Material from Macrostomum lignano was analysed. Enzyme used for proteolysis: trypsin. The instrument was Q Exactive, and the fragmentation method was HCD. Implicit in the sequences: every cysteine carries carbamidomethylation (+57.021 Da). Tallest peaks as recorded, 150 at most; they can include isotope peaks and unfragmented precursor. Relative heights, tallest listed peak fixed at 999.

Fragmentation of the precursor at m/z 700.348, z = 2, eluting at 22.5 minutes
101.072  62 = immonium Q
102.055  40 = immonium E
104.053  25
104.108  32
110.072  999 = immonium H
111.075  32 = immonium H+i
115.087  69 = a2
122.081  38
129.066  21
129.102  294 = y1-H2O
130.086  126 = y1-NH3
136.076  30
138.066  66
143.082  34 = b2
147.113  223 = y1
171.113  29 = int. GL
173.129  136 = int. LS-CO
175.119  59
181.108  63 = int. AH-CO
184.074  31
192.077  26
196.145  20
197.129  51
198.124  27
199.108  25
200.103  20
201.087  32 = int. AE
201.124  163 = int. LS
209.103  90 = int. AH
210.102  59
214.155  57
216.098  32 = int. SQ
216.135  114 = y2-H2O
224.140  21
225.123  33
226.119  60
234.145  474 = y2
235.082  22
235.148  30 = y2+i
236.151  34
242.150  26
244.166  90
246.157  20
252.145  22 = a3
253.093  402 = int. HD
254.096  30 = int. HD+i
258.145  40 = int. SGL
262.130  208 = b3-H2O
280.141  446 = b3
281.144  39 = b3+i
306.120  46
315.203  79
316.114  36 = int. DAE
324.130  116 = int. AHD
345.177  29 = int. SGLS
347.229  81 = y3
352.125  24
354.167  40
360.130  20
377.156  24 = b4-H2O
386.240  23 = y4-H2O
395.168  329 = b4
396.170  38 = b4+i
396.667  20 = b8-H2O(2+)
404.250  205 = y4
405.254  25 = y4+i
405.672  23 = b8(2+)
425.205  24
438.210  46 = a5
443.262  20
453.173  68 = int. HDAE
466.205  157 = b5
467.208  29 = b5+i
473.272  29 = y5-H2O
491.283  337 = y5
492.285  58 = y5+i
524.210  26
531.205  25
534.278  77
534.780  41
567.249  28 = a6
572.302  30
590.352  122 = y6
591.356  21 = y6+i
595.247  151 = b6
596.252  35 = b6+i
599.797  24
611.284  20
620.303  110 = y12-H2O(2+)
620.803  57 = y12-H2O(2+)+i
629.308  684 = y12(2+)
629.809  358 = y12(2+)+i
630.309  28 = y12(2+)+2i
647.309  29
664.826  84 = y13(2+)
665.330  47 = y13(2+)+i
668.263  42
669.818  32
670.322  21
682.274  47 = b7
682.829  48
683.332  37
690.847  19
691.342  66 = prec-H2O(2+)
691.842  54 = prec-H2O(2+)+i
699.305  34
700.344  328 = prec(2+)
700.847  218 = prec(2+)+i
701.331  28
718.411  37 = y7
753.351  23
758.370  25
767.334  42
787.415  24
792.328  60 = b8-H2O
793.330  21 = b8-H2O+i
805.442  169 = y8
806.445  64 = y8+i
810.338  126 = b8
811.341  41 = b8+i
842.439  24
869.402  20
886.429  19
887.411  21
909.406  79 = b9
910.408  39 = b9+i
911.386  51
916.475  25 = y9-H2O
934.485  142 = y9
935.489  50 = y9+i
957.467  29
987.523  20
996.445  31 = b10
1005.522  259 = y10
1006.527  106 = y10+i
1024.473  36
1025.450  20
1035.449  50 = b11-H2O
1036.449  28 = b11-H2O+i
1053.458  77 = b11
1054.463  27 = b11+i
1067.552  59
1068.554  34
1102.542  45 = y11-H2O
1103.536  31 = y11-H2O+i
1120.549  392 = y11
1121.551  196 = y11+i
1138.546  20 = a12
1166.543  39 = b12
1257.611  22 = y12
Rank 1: AAHDAESQVSGLSK
Confidence in the match: firm
Theoretical neutral mass: 1398.6739 Da; Intensity explained: 83%; Cleavages seen: 13 of 13; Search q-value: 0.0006; Measured neutral mass: 1398.681 Da
Probably co-isolated: QLEAAQADEAQPK (2+, m/z 699.85): b2 242.150, y2 244.166, y4 443.262, y5 572.302, y7 758.370, y8 886.429, y9 957.467